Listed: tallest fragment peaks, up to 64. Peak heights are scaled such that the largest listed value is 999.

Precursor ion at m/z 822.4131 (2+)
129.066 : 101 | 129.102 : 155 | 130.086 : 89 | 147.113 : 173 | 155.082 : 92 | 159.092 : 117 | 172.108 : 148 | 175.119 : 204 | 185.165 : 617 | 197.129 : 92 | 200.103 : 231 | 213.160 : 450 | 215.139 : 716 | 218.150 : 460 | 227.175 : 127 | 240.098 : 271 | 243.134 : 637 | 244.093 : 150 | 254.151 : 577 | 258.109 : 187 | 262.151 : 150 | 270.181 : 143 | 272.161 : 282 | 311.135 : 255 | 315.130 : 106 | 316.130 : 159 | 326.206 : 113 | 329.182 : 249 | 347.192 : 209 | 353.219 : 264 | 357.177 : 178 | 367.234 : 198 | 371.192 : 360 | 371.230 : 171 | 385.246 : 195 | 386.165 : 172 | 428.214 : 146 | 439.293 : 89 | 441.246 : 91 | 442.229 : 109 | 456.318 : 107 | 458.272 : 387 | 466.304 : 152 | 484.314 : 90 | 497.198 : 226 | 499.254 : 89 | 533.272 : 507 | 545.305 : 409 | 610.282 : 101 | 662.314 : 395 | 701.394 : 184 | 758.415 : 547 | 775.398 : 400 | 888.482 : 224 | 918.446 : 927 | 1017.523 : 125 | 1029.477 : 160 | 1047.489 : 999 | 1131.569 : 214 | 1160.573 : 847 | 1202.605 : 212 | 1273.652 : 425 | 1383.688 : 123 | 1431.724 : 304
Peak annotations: 147.113 y1 +K; 218.150 y2 +A; 347.192 y3 +E; 533.272 y4 +W; 662.314 y5 +E; 775.398 y6 +I; 888.482 y7 +I; 1017.523 y8 +E; 1131.569 y9 +N; 1202.605 y10 +A; 1273.652 y11 +A; 243.134 b2 +IE; 371.192 b3 +Q; 442.229 b4 +A; 129.102 y1-H2O; 130.086 y1-NH3; 329.182 y3-H2O; 1383.688 y12-H2O; 610.282 b6-NH3; 215.139 a2; 315.130 int(ANE); 357.177 int(NEI); 386.165 int(AANE); 428.214 int(ANEI); 159.092 imm W
Putative IDs: {"IEQAANEIIEWEAK": "fairly high, 90%"}
Monoisotopic mass: 1642.8203 Da | Error: -5.2 ppm | Matched intensity: 38% | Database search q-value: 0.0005 | Source protein: Sorting nexin-2 isoform X1 (LOC118266055, A0A9R0DPK9) | Organism: Spodoptera frugiperda | Neutral mass: 1642.812 Da

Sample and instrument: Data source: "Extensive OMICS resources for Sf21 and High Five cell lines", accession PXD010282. The study's record names Spodoptera frugiperda and Trichoplusia ni. Experimental condition: strain: Sf21; material: cells; extract: tryptic peptides, high pH reversed-phase prefractionated; method: MaxQuant Andromeda peak list, HCD FTMS. Protease for the digest: trypsin. Where isotope peaks gave a fragment's charge, it was converted to its singly charged m/z.